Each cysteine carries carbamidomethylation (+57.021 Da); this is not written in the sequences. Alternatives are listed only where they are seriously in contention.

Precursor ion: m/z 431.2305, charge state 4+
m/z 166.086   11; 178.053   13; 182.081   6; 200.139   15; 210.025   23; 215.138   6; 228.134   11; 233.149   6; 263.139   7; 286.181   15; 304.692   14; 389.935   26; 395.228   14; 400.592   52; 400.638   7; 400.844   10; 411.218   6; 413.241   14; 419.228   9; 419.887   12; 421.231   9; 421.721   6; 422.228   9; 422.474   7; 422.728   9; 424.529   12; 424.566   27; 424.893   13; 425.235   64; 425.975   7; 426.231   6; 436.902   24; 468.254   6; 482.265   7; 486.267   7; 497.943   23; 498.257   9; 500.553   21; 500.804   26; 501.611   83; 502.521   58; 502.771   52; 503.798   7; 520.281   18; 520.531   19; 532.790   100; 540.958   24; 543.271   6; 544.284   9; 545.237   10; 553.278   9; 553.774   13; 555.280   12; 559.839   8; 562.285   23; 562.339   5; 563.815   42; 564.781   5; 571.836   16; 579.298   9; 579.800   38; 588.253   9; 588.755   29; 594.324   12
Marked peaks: 166.09 y1 | 304.69 y5 2+ | 498.26 y8 2+ | 562.29 y9 2+ | 497.94 y12 3+ | 540.96 y13 3+ | 486.27 b4 | 553.28 y9-H2O 2+ | 553.77 y9-NH3 2+ | 468.25 b4-H2O
Peptide candidates:
  TERVIQEEESKKVF (prob. 60%)
  something else (prob. 40%)

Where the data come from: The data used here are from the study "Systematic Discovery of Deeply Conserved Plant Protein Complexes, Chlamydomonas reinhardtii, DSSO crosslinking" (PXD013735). The sample analysed here came from Chlamydomonas reinhardtii. Experimental condition: run type: fraction series; strain: UTEX 90; material: whole-cell native extract; treatment: DSSO crosslinking (0.5 mM, 1 hour); extract: size exclusion chromatography fraction of native extract; fraction: SEC fraction 15. Enzyme: chymotrypsin. The spectra come from Orbitrap Fusion Lumos, and fragmentation was by CID.